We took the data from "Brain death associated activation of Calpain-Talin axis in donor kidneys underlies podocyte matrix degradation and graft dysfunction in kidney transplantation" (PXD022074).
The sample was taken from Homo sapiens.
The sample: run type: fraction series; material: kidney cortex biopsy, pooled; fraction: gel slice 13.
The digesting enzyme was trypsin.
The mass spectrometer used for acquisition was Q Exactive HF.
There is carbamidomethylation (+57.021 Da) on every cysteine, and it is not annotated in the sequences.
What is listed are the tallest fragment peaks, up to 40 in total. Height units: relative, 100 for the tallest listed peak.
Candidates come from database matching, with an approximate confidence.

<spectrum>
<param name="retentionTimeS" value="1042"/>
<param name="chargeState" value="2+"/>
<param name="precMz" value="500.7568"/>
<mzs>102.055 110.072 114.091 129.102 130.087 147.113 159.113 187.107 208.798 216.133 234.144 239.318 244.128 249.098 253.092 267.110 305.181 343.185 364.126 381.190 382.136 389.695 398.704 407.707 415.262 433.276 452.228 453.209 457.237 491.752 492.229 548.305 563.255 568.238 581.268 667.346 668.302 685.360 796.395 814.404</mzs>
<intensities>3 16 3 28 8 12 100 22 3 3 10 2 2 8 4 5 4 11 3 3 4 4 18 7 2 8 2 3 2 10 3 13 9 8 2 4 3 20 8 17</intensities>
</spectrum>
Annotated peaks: 147.11 (y1 +K) | 234.14 (y2 +S) | 305.18 (y3 +A) | 433.28 (y4 +K) | 548.31 (y5 +D) | 685.36 (y6 +H) | 343.19 (y6^2+) | 814.40 (y7 +E) | 407.71 (y7^2+) | 457.24 (y8^2+ +V) | 187.11 (b2 +SV) | 453.21 (b4 +EH) | 568.24 (b5 +D) | 129.10 (y1-18) | 130.09 (y1-17) | 216.13 (y2-18) | 415.26 (y4-18) | 667.35 (y6-18) | 796.40 (y7-18) | 398.70 (y7-18^2+) | 159.11 (a2) | 491.75 (precursor-18^2+) | 244.13 (internal DK) | 249.10 (internal EH-18) | 253.09 (internal HD) | 267.11 (internal EH) | 364.13 (internal EHD-18) | 381.19 (internal HDK) | 382.14 (internal EHD) | 452.23 (internal HDKA) | 102.06 (immonium E) | 110.07 (immonium H)
Peptide: SVEHDKASK, very high
Monoisotopic mass: 999.4985 Da; Bond coverage: 8 of 8; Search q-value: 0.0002; From protein: 26S proteasome non-ATPase regulatory subunit 5 (PSMD5, Q16401); Location: 445-453; Species: Homo sapiens; Neutral mass: 999.499 Da